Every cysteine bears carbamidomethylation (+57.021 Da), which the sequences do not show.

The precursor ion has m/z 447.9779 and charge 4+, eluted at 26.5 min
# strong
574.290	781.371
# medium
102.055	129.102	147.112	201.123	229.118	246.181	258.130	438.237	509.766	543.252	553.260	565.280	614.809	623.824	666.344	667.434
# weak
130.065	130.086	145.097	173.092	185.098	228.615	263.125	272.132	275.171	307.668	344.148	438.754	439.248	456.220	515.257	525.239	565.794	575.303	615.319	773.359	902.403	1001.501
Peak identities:
  147.112 y1
  246.181 y2
  509.766 y8(2+)
  574.290 y9(2+)
  623.824 y10(2+)
  185.098 b3(2+)
  456.220 b4
  228.615 b4(2+)
  543.252 b5
  272.132 b5(2+)
  129.102 y1-18
  130.086 y1-17
  1001.501 y8-17
  565.280 y9-18(2+)
  525.239 b5-18
  263.125 b5-18(2+)
  515.257 a5
  201.123 internal VE-28
  229.118 internal VE
  102.055 Imm-E
What it could be:
1) PRDSSVEVRSDWEVK, very strong
Mods: none; Formula: C76H121N23O27; From protein: Eukaryotic translation initiation factor 3 subunit D (EIF3D, O15371); Residues the ladder does not order: P1-D3, V8-E13

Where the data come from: Sample: Homo sapiens. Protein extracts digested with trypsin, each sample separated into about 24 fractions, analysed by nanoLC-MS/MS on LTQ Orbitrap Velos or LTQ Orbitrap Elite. Proteins were subjected to digestion with trypsin. Acquired with HCD fragmentation.